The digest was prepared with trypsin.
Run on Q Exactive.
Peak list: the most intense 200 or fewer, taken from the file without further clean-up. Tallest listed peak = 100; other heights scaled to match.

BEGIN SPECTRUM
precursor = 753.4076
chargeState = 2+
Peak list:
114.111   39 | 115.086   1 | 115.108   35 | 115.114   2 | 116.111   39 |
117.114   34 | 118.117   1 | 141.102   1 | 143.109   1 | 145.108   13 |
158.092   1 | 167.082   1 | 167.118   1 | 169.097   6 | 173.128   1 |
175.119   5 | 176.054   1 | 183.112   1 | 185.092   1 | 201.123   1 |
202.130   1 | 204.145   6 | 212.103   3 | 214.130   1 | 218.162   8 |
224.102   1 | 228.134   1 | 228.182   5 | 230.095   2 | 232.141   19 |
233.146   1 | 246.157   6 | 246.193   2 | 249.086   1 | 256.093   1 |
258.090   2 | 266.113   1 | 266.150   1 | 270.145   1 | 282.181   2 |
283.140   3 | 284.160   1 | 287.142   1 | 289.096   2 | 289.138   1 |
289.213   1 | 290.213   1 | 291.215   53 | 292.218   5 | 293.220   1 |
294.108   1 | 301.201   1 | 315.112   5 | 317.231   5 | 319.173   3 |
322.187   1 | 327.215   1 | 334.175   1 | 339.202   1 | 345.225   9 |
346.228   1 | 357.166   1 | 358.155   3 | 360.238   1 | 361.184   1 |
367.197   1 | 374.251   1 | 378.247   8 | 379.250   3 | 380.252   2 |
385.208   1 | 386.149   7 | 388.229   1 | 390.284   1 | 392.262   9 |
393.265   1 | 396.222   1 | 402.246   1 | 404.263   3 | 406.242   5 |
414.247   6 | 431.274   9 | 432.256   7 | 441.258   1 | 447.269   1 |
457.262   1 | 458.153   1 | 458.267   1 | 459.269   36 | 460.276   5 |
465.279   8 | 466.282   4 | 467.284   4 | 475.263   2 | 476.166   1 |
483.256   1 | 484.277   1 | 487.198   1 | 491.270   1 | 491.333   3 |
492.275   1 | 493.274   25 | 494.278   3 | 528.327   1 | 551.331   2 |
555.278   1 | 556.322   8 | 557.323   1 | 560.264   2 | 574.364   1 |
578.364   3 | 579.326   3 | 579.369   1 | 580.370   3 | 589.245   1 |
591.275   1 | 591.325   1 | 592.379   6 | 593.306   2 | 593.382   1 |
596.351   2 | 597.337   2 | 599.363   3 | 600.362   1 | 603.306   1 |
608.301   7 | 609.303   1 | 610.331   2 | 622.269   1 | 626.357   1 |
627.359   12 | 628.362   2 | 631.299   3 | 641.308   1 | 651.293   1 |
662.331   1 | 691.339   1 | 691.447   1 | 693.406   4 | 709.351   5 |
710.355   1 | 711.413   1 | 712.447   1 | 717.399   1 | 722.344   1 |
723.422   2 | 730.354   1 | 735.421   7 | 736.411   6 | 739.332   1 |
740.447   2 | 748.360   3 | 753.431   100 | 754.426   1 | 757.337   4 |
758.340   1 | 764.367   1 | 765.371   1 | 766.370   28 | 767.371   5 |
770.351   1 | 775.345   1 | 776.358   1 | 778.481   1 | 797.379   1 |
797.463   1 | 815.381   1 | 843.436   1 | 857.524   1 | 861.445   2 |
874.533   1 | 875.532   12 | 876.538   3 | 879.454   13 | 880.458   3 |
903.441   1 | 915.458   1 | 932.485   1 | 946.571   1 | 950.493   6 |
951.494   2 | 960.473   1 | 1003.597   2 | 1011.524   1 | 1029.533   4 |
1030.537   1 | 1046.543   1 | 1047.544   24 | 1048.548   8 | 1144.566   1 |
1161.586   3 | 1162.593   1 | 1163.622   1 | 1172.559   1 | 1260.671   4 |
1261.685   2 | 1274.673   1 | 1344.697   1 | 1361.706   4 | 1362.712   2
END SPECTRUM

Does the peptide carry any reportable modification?
Yes - an iTRAQ 4-plex tag on the N-terminus and an iTRAQ 4-plex tag on K12.

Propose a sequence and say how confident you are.
[iTRAQ4plex]-SLNPAIGTDSDK[iTRAQ4plex] - 99%

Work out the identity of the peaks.
114.111 reporter
115.108 reporter
115.114 reporter
116.111 reporter
117.114 reporter
118.117 reporter isotope
141.102 internal-PA-CO
145.108 cleaved tag
169.097 internal-PA
204.145 a1
212.103 internal-NP
228.134 internal-LN
232.141 b1
233.146 b1 isotope
282.181 internal-PAI
283.140 internal-NPA
291.215 y1
292.218 y1 isotope
293.220 y1 2nd isotope
317.231 a2
327.215 b2-H2O
339.202 internal-PAIG
345.225 b2
346.228 b2 isotope
388.229 y2-H2O
396.222 internal-LNPA
406.242 y2
431.274 a3
441.258 b3-H2O
459.269 b3
460.276 b3 isotope
475.263 y3-H2O
493.274 y3
494.278 y3 isotope
528.327 a4
555.278 internal-PAIGTD
556.322 b4
557.323 b4 isotope
591.275 y4-NH3
599.363 a5
600.362 a5 isotope
608.301 y4
609.303 y4 isotope
610.331 b5-NH3
627.359 b5
628.362 b5 isotope
691.339 y5-H2O
709.351 y5
710.355 y5 isotope
712.447 a6
723.422 b6-NH3
740.447 b6
748.360 y6-H2O
766.370 y6
767.371 y6 isotope
797.463 b7
861.445 y7-H2O
879.454 y7
880.458 y7 isotope
932.485 y8-H2O
950.493 y8
951.494 y8 isotope
1029.533 y9-H2O
1030.537 y9-H2O isotope
1047.544 y9
1048.548 y9 isotope
1144.566 y10-NH3
1161.586 y10
1162.593 y10 isotope
1274.673 y11

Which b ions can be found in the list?
b1, b2, b3, b4, b5, b6 and b7.

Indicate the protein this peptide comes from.
L-lactate dehydrogenase C chain (Ldhc, P00342), residues 213 to 224.